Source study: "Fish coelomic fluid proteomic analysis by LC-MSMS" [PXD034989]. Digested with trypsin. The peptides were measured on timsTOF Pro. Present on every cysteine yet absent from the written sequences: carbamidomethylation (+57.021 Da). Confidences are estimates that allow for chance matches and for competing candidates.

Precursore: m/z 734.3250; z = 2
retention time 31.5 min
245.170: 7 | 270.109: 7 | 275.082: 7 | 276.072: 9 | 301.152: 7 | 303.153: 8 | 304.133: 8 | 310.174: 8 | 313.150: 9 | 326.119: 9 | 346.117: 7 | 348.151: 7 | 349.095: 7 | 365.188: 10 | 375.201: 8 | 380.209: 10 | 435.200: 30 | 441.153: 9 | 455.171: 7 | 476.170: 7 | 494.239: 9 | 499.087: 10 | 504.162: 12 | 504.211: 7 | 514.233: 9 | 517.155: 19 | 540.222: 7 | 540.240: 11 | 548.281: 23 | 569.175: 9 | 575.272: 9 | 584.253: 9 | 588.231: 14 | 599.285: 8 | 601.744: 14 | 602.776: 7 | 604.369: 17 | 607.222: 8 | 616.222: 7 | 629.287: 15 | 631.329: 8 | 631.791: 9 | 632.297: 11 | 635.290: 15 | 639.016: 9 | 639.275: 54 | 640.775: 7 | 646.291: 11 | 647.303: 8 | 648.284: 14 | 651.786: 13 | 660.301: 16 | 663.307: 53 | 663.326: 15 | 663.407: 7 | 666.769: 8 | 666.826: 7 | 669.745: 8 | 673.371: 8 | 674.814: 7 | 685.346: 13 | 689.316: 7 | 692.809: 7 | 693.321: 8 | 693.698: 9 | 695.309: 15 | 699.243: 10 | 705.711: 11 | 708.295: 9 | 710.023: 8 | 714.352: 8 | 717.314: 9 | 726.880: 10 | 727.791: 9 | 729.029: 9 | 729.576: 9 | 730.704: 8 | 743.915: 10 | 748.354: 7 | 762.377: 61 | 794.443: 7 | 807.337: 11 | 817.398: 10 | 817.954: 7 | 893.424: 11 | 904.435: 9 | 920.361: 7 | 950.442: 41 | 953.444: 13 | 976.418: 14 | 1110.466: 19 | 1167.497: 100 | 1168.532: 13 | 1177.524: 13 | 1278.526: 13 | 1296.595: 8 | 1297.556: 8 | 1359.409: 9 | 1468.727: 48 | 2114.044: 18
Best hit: TAQGCGMVDLCQK
Probability correct: 0.99
Mods: only the fixed ones
Formula: C57H98N18O21S3
Monoisotopic mass: 1466.6316 Da
Explained intensity: 36%
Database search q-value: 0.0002
Source protein: Surfactant protein Bb (sftpbb, A0A674E2V5)
Observed mass: 1466.635 Da
Order not shown by the fragments: T1-A2, C11-K13
Fragment ions: [(435.200, "y3"), (548.281, "y4"), (663.307, "y5"), (762.377, "y6"), (893.424, "y7"), (950.442, "y8"), (1110.466, "y9"), (1167.497, "y10"), (584.253, "y10^2"), (648.284, "y11^2"), (301.152, "b3"), (920.361, "b9"), (646.291, "y5-NH3"), (1278.526, "y11-NH3"), (639.275, "y11-H2O^2"), (275.082, "int(GCG)"), (346.117, "int(QGC)")]